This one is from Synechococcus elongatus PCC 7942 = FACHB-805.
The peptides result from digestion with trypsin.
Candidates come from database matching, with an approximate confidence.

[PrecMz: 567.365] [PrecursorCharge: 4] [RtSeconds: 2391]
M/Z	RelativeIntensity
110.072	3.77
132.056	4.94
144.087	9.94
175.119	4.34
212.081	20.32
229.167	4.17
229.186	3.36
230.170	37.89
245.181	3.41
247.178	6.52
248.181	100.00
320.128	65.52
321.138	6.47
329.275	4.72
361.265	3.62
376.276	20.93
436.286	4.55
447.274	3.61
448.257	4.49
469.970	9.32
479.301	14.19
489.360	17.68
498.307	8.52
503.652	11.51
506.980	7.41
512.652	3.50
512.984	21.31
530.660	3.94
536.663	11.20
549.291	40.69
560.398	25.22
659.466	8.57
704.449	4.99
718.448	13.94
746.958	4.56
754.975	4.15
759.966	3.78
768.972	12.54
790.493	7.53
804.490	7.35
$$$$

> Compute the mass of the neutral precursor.
2265.431 Da = 4 × (m/z − 1.00728).

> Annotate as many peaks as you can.
whole tag 230.170, y2++ 245.181, y1+ 376.276, b5+++ 436.286, b6+++ 479.301, y2+ 489.360, b7+++ 512.984, b8+++ 536.663, y3+ 560.398, y4+ 659.466, b6++ 718.448, b7-H2O++ 759.966, b7++ 768.972, b8++ 804.490

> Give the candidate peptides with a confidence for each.
[+229.1629]-K[+229.1629]K[+229.1629]TFNETAVALK[+229.1629]
Estimated confidence: confident
Runners-up: none in contention